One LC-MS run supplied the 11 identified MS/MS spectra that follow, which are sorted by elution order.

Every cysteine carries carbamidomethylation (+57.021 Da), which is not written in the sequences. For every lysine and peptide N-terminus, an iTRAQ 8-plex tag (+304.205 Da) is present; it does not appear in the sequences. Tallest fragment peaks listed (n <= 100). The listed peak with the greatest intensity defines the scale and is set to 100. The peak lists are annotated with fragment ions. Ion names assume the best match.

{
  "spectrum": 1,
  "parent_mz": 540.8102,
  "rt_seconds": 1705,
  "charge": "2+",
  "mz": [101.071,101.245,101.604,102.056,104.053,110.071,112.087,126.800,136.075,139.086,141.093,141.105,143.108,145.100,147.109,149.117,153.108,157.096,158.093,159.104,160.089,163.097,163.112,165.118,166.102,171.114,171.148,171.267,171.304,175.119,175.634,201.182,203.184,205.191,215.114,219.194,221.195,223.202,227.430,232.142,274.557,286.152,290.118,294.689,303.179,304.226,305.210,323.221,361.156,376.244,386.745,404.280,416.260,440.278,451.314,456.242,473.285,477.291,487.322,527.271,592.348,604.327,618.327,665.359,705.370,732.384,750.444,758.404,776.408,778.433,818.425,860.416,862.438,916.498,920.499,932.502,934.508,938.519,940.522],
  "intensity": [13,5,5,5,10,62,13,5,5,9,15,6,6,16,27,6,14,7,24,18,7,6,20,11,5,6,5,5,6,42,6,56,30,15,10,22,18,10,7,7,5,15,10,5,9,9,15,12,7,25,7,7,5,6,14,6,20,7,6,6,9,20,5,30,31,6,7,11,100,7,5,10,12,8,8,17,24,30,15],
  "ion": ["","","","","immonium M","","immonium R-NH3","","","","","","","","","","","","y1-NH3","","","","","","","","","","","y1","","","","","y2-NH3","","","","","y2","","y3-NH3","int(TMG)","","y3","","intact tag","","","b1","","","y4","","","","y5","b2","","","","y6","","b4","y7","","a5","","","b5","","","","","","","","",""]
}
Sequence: ATMGLAGR 99%
PTMs: only the fixed ones | Protein: Alpha-1,3/1,6-mannosyltransferase ALG2 (ALG2, A0A452ELU1) | Protein's organism: Capra hircus | Neutral mass: 1079.606 Da | Residues the ladder does not order: none

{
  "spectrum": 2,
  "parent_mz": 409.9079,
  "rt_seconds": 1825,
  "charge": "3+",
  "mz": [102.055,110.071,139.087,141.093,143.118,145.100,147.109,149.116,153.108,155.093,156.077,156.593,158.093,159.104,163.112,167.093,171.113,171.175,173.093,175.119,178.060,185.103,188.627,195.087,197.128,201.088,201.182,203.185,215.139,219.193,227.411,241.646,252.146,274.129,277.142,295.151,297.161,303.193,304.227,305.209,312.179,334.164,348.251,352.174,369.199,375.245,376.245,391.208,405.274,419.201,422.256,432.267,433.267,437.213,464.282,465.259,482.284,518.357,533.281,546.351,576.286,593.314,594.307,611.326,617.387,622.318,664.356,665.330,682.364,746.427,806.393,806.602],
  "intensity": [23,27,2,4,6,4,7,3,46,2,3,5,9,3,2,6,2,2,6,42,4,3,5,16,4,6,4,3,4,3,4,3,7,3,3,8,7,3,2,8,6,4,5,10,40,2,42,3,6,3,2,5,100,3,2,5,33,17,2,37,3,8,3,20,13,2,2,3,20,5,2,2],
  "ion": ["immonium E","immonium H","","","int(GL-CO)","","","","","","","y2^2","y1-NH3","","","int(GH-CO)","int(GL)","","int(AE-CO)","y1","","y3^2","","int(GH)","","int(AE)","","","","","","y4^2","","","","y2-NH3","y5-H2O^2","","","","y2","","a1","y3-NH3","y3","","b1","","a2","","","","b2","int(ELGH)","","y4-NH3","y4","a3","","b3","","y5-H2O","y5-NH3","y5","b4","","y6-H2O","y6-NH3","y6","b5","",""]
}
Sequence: AGLAELGHR 99%
PTMs: only the fixed ones | Neutral mass: 1226.702 Da | Residues the ladder does not order: none

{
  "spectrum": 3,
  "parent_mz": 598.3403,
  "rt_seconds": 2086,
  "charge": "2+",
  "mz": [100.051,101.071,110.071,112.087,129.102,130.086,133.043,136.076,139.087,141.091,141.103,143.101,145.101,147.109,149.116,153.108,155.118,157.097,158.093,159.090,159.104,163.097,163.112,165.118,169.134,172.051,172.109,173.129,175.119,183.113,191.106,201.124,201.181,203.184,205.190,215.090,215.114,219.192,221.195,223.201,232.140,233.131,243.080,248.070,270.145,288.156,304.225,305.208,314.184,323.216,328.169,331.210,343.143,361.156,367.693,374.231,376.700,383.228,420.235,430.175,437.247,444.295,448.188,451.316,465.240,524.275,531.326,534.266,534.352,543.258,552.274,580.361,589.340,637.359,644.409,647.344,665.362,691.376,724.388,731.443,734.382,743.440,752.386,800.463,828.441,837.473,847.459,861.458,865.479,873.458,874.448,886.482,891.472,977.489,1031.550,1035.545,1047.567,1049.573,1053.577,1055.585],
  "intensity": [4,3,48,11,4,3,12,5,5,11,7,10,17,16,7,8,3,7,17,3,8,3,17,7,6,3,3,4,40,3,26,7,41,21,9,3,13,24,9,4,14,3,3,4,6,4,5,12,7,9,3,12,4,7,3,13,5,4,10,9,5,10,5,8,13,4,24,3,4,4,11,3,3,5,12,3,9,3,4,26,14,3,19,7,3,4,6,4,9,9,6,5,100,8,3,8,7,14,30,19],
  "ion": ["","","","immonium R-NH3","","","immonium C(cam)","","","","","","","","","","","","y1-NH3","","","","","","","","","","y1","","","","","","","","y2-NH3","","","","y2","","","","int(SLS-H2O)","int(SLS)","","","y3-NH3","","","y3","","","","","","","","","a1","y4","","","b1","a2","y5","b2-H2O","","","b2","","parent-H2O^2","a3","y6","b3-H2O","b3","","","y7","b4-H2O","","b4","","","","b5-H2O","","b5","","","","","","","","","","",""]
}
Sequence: CSLSLVGR 99%
PTMs: only the fixed ones | Neutral mass: 1194.666 Da | Residues the ladder does not order: none

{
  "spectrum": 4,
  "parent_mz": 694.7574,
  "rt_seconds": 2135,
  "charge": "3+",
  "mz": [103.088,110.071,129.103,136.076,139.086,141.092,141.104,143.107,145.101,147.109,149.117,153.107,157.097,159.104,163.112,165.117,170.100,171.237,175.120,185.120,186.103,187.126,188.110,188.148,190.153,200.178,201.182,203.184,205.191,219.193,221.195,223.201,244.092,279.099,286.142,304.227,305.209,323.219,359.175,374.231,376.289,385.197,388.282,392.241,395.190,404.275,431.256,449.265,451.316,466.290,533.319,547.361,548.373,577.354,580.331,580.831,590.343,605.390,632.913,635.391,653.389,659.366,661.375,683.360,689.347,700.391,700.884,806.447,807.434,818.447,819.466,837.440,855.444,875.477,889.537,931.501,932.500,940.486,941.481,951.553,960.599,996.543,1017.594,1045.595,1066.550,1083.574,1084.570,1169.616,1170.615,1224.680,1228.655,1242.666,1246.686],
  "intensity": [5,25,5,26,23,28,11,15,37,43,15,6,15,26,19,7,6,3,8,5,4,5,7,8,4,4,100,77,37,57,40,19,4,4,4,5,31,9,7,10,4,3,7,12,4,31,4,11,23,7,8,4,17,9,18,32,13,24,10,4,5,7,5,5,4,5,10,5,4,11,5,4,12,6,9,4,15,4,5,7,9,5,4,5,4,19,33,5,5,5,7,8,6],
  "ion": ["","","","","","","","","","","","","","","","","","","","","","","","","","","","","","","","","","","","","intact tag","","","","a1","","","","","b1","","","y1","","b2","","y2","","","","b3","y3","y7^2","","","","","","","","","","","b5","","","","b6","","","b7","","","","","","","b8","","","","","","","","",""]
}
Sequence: VEGLDGGLKGPK 90%
PTMs: only the fixed ones | Neutral mass: 2081.250 Da | Residues the ladder does not order: L4-D5

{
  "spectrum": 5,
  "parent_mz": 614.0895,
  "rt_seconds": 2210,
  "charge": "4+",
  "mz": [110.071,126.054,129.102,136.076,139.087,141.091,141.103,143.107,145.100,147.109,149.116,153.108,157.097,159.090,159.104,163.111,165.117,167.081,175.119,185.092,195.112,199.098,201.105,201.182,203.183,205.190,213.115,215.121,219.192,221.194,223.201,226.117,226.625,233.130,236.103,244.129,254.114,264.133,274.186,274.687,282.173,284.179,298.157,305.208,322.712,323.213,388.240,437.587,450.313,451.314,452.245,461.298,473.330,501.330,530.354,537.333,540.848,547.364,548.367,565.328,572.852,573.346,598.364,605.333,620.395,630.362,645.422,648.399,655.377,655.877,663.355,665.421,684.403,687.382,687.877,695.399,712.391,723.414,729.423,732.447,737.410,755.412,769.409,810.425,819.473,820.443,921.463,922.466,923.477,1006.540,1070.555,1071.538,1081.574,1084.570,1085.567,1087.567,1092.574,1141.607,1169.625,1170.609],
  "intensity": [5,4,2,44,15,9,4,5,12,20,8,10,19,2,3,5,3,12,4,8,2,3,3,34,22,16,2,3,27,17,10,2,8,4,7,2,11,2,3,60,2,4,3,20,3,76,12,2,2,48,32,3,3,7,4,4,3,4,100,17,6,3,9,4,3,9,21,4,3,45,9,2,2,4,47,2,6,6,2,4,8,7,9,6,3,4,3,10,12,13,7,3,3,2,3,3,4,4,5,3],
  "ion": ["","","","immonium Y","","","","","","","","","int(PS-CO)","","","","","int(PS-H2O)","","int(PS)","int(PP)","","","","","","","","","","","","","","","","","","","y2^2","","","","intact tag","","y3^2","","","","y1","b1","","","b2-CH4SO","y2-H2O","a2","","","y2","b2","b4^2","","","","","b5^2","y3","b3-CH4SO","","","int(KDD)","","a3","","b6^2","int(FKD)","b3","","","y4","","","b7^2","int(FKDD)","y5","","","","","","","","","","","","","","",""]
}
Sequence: M[Oxidation]LFKDDYPSSPPK 99%
PTMs: oxidation on M1 | Neutral mass: 2452.329 Da | Residues the ladder does not order: none

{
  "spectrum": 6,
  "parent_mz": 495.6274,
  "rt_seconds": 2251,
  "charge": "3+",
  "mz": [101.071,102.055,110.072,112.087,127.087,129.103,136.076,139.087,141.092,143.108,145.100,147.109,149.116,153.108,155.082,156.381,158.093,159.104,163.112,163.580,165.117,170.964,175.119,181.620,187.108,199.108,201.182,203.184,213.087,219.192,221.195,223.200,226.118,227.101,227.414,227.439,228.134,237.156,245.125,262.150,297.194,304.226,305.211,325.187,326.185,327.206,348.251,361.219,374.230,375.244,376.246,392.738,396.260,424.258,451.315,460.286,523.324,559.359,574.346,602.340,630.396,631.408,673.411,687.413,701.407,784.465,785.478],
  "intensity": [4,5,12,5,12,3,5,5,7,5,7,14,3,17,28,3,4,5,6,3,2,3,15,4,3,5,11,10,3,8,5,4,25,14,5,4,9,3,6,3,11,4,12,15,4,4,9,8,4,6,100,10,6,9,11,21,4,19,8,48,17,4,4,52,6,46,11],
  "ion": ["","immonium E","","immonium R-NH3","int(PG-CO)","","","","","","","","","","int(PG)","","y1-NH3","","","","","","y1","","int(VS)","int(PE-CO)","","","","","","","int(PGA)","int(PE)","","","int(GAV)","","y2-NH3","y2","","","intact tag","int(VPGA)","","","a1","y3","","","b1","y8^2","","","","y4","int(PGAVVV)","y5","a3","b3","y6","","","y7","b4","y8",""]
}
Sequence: APEVPGAVVVSR 99%
PTMs: only the fixed ones | Protein: Stabilin 1 (A0A8C2Y4J3) | Protein's organism: Capra hircus | Neutral mass: 1483.860 Da | Residues the ladder does not order: P2-E3

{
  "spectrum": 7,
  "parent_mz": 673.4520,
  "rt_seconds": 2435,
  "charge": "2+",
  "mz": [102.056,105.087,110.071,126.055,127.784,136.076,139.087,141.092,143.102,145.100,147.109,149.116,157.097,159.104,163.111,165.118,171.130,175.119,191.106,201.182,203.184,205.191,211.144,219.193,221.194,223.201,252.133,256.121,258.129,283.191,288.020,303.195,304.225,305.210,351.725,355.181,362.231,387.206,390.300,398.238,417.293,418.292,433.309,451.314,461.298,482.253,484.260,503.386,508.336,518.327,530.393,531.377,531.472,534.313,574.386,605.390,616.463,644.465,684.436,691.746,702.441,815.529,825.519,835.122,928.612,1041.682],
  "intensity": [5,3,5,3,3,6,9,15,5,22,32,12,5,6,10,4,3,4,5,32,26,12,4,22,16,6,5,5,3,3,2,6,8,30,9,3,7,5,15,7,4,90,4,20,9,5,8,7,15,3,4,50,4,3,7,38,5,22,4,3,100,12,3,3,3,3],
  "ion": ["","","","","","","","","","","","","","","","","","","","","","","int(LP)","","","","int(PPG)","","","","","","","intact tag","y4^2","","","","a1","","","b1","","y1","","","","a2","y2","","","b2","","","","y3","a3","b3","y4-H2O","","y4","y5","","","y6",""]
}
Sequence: IILPPGK 90%; alternatively ILIPPGK 10%
Mass alone cannot separate the I and L versions.
PTMs: only the fixed ones | Neutral mass: 1344.889 Da | Residues the ladder does not order: none

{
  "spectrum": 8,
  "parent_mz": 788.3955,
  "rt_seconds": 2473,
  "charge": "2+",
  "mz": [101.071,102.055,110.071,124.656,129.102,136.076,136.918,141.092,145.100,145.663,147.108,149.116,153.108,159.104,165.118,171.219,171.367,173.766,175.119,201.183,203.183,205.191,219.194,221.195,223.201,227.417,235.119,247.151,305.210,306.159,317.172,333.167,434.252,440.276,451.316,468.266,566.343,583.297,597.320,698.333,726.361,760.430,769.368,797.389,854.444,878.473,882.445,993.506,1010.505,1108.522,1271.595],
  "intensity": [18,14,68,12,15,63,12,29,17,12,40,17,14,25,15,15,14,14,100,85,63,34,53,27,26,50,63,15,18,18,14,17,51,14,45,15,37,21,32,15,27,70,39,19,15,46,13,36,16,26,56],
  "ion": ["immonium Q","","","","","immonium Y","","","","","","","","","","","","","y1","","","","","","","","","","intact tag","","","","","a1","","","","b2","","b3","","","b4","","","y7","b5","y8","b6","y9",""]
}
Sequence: YDDAIQLYDR 99%
PTMs: only the fixed ones | Neutral mass: 1574.776 Da | Residues the ladder does not order: L7-D9

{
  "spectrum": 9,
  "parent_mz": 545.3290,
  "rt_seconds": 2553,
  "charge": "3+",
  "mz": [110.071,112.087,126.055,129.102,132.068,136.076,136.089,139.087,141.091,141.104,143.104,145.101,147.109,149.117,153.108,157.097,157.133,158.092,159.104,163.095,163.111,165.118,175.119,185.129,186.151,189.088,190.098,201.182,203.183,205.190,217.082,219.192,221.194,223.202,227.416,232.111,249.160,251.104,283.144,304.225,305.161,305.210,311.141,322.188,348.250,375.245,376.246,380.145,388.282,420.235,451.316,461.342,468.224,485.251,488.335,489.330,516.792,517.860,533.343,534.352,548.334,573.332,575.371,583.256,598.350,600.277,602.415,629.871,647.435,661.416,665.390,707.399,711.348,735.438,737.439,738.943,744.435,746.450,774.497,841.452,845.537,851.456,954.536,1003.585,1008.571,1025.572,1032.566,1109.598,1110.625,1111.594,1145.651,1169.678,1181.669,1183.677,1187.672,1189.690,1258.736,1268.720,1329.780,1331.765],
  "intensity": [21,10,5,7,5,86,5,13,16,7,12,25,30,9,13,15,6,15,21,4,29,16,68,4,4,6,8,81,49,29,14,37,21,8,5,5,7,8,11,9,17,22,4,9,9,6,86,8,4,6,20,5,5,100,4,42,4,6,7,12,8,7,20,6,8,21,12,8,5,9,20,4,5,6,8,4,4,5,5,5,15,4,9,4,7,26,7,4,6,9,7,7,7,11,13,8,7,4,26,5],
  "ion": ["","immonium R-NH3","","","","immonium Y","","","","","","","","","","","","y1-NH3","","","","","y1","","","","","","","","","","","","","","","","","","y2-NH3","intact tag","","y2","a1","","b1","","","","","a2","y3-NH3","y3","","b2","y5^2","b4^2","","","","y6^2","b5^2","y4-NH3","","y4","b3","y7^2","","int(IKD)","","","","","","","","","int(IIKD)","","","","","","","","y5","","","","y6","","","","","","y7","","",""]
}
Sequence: AIIKDYFR 99%
PTMs: only the fixed ones | Protein: Glycine amidinotransferase (GATM, A0A452EZU8) | Protein's organism: Capra hircus | Neutral mass: 1632.965 Da | Residues the ladder does not order: none

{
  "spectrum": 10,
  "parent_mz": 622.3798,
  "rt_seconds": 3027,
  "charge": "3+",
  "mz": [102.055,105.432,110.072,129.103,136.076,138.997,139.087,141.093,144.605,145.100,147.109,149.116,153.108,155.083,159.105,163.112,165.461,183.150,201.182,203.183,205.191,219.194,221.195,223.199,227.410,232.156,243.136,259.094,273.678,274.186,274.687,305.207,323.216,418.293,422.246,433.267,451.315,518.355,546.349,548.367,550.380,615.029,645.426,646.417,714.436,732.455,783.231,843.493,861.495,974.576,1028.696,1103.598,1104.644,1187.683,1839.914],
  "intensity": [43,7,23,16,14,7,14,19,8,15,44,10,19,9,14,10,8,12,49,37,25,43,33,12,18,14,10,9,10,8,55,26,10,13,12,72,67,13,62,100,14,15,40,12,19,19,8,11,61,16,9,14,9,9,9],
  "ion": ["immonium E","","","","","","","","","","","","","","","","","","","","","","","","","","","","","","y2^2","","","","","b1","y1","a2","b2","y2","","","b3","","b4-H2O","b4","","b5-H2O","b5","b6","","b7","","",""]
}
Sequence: QLVSELETLPK 99%
PTMs: only the fixed ones | Protein: Coiled-coil domain-containing protein 22 (CCDC22, A0A452DRZ6) | Protein's organism: Capra hircus | Neutral mass: 1864.118 Da | Residues the ladder does not order: T8-L9

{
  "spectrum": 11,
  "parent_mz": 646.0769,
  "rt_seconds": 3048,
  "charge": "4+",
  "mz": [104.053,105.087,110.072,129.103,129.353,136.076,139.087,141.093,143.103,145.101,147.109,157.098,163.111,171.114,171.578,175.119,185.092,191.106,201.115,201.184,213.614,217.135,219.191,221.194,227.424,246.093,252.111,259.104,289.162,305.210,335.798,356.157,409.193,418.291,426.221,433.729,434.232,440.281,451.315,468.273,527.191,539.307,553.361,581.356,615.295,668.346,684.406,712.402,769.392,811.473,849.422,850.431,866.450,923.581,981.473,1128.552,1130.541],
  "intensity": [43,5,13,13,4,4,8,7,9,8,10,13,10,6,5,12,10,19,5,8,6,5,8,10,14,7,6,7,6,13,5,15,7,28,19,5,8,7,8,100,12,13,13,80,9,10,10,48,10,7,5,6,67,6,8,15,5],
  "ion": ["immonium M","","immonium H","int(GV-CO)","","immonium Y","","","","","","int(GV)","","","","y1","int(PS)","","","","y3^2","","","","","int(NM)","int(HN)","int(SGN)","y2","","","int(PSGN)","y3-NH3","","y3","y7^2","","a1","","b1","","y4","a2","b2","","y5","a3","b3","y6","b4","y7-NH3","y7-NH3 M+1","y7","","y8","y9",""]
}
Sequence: YIMVPSGNMGVFDPTEIHNR 99%
PTMs: only the fixed ones | Neutral mass: 2580.278 Da | Residues the ladder does not order: P5-V11

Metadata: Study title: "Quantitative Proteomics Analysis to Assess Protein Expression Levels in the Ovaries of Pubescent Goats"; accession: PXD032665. Source species: Capra hircus. Experimental condition: strain: Anhui white goat; material: ovary; itraq mix: prepubertal and pubertal ovaries. Digest: trypsin. Mass spectrometer used: Q Exactive HF.